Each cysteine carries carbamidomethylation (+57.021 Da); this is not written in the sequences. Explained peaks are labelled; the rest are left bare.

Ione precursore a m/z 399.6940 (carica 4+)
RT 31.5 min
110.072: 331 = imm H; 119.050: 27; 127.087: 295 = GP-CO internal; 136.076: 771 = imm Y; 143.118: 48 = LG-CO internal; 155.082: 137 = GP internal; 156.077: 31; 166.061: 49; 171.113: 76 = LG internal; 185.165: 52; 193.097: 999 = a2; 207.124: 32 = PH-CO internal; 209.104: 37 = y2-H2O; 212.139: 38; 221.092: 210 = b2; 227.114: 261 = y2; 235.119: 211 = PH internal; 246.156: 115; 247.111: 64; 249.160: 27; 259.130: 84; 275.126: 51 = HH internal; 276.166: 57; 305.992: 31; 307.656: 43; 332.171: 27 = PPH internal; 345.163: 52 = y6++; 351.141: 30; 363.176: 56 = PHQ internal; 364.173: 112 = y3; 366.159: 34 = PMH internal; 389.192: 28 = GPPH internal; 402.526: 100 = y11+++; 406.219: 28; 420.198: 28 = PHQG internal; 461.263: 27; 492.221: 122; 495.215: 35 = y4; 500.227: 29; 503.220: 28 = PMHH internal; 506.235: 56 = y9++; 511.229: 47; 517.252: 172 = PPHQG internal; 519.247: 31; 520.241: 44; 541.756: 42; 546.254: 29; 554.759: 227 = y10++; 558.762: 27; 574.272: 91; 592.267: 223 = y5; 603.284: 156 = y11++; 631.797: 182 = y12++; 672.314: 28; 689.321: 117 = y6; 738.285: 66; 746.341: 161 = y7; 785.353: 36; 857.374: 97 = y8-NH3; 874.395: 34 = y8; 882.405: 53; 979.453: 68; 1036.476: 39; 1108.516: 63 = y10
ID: GYLGPPHQGPPMHHA - high
Mods: none | Chemical formula: C72H102N22O18S | Mass error: +0.4 ppm | Share of listed intensity explained: 79% | Bond coverage: 12 of 14 | From protein: Cleavage stimulation factor subunit 2 tau variant (CSTF2T, Q9H0L4) | Location: 353-367 | Residues the ladder does not order: G1-Y2, H14-A15

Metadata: The sample was obtained from Homo sapiens. Dissociation method: HCD.